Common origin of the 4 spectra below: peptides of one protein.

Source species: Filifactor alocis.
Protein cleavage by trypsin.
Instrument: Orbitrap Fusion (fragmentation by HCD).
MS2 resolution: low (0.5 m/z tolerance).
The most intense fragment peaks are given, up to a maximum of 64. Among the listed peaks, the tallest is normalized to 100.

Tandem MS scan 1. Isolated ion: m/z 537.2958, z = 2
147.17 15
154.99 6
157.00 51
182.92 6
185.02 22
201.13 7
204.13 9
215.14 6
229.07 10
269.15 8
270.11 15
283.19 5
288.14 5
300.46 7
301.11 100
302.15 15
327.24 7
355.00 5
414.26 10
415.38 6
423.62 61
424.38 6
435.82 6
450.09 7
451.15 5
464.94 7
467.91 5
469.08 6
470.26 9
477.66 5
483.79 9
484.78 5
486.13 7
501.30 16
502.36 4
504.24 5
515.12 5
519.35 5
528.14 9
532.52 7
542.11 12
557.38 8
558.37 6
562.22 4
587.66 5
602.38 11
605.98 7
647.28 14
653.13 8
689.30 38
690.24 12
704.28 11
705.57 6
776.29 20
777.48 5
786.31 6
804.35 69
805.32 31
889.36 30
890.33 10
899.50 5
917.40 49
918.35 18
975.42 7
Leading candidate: GVLDSTSLPGK - 0.99
Ions assigned:
m/z 147.17: y1 +K
m/z 204.13: y2 +G
m/z 301.11: y3 +P
m/z 414.26: y4 +L
m/z 501.30: y5 +S
m/z 602.38: y6 +T
m/z 689.30: y7 +S
m/z 804.35: y8 +D
m/z 917.40: y9 +L
m/z 157.00: b2 +GV
m/z 270.11: b3 +L
m/z 283.19: y3-H2O
m/z 786.31: y8-H2O
m/z 528.14: precursor-H2O++
m/z 502.36: y5 isotope
m/z 690.24: y7 isotope
m/z 805.32: y8 isotope
m/z 918.35: y9 isotope

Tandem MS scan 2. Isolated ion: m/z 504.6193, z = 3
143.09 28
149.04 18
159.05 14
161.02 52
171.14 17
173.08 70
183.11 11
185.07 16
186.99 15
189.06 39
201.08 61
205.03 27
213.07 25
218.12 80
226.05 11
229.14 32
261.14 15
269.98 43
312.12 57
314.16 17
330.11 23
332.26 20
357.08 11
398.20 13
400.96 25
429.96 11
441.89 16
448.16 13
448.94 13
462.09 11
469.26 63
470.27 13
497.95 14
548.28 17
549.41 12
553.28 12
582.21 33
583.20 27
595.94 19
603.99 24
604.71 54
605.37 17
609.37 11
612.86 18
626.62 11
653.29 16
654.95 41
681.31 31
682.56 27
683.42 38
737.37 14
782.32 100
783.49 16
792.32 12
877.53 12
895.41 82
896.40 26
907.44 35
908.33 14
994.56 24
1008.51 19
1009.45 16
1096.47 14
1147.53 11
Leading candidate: STVETVLTVLHAGGK - 0.99
Ions assigned:
m/z 261.14: y3 +GGK
m/z 469.26: y5 +HA
m/z 582.21: y6 +L
m/z 681.31: y7 +V
m/z 782.32: y8 +T
m/z 895.41: y9 +L
m/z 448.16: y9++
m/z 994.56: y10 +V
m/z 497.95: y10++
m/z 548.28: y11++ +T
m/z 612.86: y12++ +E
m/z 189.06: b2 +ST
m/z 654.95: b13++
m/z 683.42: b14++ +G
m/z 186.99: y2-NH3
m/z 653.29: y13-H2O++
m/z 161.02: a2
m/z 470.27: y5 isotope
m/z 783.49: y8 isotope
m/z 896.40: y9 isotope

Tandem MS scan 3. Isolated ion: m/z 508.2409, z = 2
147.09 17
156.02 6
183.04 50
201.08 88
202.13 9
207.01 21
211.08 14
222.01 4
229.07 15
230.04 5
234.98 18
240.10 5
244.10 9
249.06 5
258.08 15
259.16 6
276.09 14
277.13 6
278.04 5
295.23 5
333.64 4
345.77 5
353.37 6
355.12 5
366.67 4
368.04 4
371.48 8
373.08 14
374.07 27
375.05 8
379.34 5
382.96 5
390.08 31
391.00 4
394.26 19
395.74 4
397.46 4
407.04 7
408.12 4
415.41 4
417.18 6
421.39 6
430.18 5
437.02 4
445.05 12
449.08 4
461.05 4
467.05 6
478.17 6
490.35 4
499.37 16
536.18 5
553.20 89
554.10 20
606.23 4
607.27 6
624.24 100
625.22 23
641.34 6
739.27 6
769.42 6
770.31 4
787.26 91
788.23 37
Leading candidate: EVYAYNEK - 0.99
Ions assigned:
m/z 147.09: y1 +K
m/z 276.09: y2 +E
m/z 390.08: y3 +N
m/z 553.20: y4 +Y
m/z 624.24: y5 +A
m/z 787.26: y6 +Y
m/z 394.26: y6++
m/z 229.07: b2 +EV
m/z 258.08: y2-H2O
m/z 373.08: y3-NH3
m/z 536.18: y4-NH3
m/z 606.23: y5-H2O
m/z 607.27: y5-NH3
m/z 211.08: b2-H2O
m/z 374.07: b3-H2O
m/z 201.08: a2
m/z 499.37: precursor-H2O++
m/z 375.05: b3-H2O isotope
m/z 391.00: y3 isotope
m/z 554.10: y4 isotope
m/z 625.22: y5 isotope
m/z 788.23: y6 isotope

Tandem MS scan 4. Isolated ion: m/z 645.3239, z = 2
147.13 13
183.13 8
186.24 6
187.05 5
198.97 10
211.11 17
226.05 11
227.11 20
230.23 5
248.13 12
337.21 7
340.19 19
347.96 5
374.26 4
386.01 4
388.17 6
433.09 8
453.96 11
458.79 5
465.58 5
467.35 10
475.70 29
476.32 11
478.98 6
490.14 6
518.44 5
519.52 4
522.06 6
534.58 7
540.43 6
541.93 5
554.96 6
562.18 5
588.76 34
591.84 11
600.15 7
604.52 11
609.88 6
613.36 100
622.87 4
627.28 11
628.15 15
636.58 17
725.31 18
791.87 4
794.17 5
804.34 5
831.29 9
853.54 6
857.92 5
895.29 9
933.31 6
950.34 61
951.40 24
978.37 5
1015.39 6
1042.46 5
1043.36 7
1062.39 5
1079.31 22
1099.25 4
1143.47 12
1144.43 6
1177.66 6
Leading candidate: LPEPQYEGQTK - 0.99
Ions assigned:
m/z 147.13: y1 +K
m/z 248.13: y2 +T
m/z 433.09: y4 +GQ
m/z 562.18: y5 +E
m/z 725.31: y6 +Y
m/z 950.34: y8 +PQ
m/z 475.70: y8++
m/z 588.76: y10++ +PE
m/z 211.11: b2 +LP
m/z 340.19: b3 +E
m/z 1042.46: b9
m/z 1143.47: b10 +T
m/z 933.31: y8-NH3
m/z 1062.39: y9-NH3
m/z 183.13: a2
m/z 636.58: precursor-H2O++
m/z 951.40: y8 isotope
m/z 1144.43: b10 isotope

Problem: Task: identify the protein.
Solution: DNA gyrase subunit B (gyrB, D6GSU7).

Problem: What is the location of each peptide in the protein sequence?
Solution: STVETVLTVLHAGGK (94-108), LPEPQYEGQTK (331-341), GVLDSTSLPGK (400-410), EVYAYNEK (546-553).

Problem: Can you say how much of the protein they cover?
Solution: Coverage = 45/638 residues = 7%.